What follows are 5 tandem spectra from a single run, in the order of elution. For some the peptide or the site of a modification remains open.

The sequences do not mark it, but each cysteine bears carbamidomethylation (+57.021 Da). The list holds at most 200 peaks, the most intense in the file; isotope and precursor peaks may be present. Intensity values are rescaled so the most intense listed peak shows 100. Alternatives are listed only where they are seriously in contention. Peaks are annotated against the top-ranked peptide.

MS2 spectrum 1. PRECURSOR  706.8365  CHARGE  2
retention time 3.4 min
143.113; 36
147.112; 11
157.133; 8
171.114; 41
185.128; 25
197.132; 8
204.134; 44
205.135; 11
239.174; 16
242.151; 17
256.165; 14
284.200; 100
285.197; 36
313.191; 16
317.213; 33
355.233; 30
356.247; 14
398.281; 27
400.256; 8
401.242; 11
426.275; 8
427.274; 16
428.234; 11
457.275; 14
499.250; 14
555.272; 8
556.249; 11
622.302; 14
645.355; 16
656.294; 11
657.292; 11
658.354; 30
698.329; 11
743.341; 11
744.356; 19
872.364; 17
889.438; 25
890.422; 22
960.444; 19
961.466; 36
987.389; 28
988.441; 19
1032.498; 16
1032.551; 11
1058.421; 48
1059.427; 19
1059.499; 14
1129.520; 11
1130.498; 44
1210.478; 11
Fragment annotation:
| m/z | ion |
|---|---|
| 147.11 | y1 |
| 204.13 | y2 |
| 317.21 | y3 |
| 656.29 | y6 |
| 743.34 | y7 |
| 872.36 | y8 |
| 987.39 | y9 |
| 1058.42 | y10 |
| 171.11 | b2 |
| 284.20 | b3 |
| 355.23 | b4 |
| 426.28 | b5 |
| 400.26 | y4-H3PO4 |
| 457.28 | y5-H3PO4 |
| 645.36 | y7-H3PO4 |
| 889.44 | y9-H3PO4 |
| 960.44 | y10-H3PO4 |
| 698.33 | precursor-NH3²⁺ |
| 157.13 | internal-LA-CO |
| 185.13 | internal-LA |
| 256.17 | internal-LAA |
| 205.14 | y2 M+1 |
| 1059.43 | y10 M+1 |
Top hit: GILAADESTGT(ph)IGK (90%); or GILAADEST(ph)GTIGK (5%)
Formula: C56H98N15O25P
Precursor error: -0.8 ppm
Intensity explained: 52%
Bond coverage: 10 of 13
Precursor neutral mass: 1411.658 Da

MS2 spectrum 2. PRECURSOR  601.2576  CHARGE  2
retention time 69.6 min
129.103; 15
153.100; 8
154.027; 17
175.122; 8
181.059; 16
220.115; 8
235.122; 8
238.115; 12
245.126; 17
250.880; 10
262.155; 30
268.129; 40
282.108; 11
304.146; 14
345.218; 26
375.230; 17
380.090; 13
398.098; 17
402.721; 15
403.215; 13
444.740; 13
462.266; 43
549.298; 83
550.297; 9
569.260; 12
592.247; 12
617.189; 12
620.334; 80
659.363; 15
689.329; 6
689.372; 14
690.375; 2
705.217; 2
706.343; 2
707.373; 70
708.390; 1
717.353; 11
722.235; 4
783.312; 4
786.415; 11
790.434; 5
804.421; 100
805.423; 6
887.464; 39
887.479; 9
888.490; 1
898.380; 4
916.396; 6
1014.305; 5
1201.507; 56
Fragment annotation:
| m/z | ion |
|---|---|
| 175.12 | y1 |
| 262.16 | y2 |
| 375.23 | y3 |
| 462.27 | y4 |
| 549.30 | y5 |
| 620.33 | y6 |
| 707.37 | y7 |
| 804.42 | y8 |
| 402.72 | y8²⁺ |
| 398.10 | b3 |
| 245.13 | y2-NH3 |
| 689.37 | y7-H2O |
| 786.42 | y8-H2O |
| 887.46 | y9-H3PO4 |
| 380.09 | b3-H2O |
| 722.24 | b7-H2O |
| 592.25 | precursor-H2O²⁺ |
| 1201.51 | precursor |
| 550.30 | y5 M+1 |
| 690.38 | y7-H2O M+1 |
| 805.42 | y8 M+1 |
Top hit: EST(ph)PSASSISR (50%); or ES(ph)TPSASSISR (45%)
Precursor neutral mass: 1200.501 Da

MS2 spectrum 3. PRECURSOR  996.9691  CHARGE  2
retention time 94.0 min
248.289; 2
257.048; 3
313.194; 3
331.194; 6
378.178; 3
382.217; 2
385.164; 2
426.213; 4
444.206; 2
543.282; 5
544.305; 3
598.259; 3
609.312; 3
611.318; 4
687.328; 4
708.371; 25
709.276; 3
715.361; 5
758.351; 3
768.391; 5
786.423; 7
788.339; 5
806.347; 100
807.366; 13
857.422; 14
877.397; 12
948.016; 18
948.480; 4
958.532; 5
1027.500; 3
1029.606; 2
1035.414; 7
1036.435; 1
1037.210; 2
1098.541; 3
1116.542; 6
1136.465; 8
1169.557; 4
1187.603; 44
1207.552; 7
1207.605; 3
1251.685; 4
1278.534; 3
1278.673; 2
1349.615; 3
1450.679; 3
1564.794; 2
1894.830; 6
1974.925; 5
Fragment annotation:
| m/z | ion |
|---|---|
| 331.19 | y3 |
| 806.35 | y8 |
| 877.40 | y9 |
| 1207.55 | y13 |
| 1349.62 | y15 |
| 1450.68 | y16 |
| 543.28 | b6 |
| 715.36 | b8 |
| 857.42 | b10 |
| 1116.54 | b13 |
| 1187.60 | b14 |
| 313.19 | y3-H2O |
| 611.32 | y7-H3PO4 |
| 708.37 | y8-H3PO4 |
| 788.34 | y8-H2O |
| 768.39 | b9-H2O |
| 1027.50 | b12-H2O |
| 1098.54 | b13-H2O |
| 1169.56 | b14-H2O |
| 1564.79 | b19-H3PO4 |
Top hit: VPTSSATAAATSAAPPGGS(ph)PSK (85%); or something else (15%)
Formula: C80H134N23O34P
Precursor error: +1.8 ppm
Intensity explained: 67%
Bond coverage: 8 of 21
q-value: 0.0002
Precursor neutral mass: 1991.924 Da

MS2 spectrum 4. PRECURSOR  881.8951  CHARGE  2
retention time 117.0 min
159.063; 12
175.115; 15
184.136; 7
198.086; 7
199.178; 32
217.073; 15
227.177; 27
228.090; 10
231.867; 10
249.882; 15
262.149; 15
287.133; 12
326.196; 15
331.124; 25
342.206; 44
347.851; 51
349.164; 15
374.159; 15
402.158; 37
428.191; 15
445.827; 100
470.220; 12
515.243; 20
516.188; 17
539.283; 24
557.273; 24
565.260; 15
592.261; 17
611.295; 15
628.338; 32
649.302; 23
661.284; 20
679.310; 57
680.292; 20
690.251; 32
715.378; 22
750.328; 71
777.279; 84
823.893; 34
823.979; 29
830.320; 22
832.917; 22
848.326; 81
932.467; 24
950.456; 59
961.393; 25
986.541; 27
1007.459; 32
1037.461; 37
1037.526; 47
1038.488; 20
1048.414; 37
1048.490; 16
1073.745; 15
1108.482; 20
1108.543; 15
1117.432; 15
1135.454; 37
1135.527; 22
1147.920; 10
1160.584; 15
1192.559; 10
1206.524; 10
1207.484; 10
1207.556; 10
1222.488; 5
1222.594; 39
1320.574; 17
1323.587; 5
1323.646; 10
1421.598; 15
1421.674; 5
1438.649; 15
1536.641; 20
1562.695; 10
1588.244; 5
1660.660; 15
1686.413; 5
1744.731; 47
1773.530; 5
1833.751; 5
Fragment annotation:
| m/z | ion |
|---|---|
| 175.12 | y1 |
| 262.15 | y2 |
| 516.19 | y4 |
| 690.25 | y6 |
| 777.28 | y7 |
| 848.33 | y8 |
| 961.39 | y9 |
| 1048.41 | y10 |
| 1135.45 | y11 |
| 1206.52 | y12 |
| 1320.57 | y13 |
| 1421.60 | y14 |
| 1536.64 | y15 |
| 227.18 | b2 |
| 342.21 | b3 |
| 628.34 | b6 |
| 715.38 | b7 |
| 1160.58 | b12 |
| 592.26 | y6-H3PO4 |
| 679.31 | y7-H3PO4 |
| 750.33 | y8-H3PO4 |
| 830.32 | y8-H2O |
| 950.46 | y10-H3PO4 |
| 1117.43 | y11-H2O |
| 1108.54 | y12-H3PO4 |
| 1222.59 | y13-H3PO4 |
| 1323.59 | y14-H3PO4 |
| 1438.65 | y15-H3PO4 |
| 539.28 | b5-H2O |
| 611.30 | b6-NH3 |
| 199.18 | a2 |
| 832.92 | precursor-H3PO4²⁺ |
| 331.12 | internal-DTN |
Top hit: LLDTNASSLASSSSS(ph)SR (35%); or LLDTNASSLASSSS(ph)SSR (30%); or LLDTNASSLASSSSSS(ph)R (20%); or LLDTNASSLASSS(ph)SSSR (5%)
Precursor neutral mass: 1761.776 Da

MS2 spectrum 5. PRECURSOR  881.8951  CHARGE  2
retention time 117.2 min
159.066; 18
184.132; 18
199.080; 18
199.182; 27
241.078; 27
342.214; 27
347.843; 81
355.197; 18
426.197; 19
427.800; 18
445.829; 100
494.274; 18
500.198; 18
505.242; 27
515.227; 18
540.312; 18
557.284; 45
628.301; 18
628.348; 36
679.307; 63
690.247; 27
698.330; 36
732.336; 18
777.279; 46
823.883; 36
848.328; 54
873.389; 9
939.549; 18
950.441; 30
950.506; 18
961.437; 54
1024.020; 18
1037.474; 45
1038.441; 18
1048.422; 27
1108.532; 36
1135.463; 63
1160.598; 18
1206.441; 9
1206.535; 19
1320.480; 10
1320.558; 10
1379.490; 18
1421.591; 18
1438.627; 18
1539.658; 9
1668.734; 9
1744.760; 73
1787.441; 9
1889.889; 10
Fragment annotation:
| m/z | ion |
|---|---|
| 690.25 | y6 |
| 777.28 | y7 |
| 848.33 | y8 |
| 1048.42 | y10 |
| 1135.46 | y11 |
| 1320.56 | y13 |
| 1421.59 | y14 |
| 557.28 | b5 |
| 1160.60 | b12 |
| 505.24 | y5-H3PO4 |
| 679.31 | y7-H3PO4 |
| 950.44 | y10-H3PO4 |
| 1037.47 | y11-H3PO4 |
| 1108.53 | y12-H3PO4 |
| 1438.63 | y15-H3PO4 |
| 698.33 | b7-NH3 |
| 199.18 | a2 |
| 873.39 | precursor-NH3²⁺ |
Top hit: LLDTNASSLASSSSS(ph)SR (35%); or LLDTNASSLASSSSSS(ph)R (30%); or LLDTNASSLASSSS(ph)SSR (20%); or LLDTNASSLASSS(ph)SSSR (10%)
Precursor neutral mass: 1761.776 Da

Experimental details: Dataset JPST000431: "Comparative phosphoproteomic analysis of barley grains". The study asks how abscisic acid signalling through protein phosphorylation changes during after-ripening, when barley seed dormancy is lost. Phosphoproteomes of embryos from barley grains were compared. Recorded for this sample: organism: Hordeum vulgare; material: seed embryo; extract: phosphopeptide enrichment (HAMMOC). Protein digestion was performed with trypsin. MS instrument: TripleTOF 5600.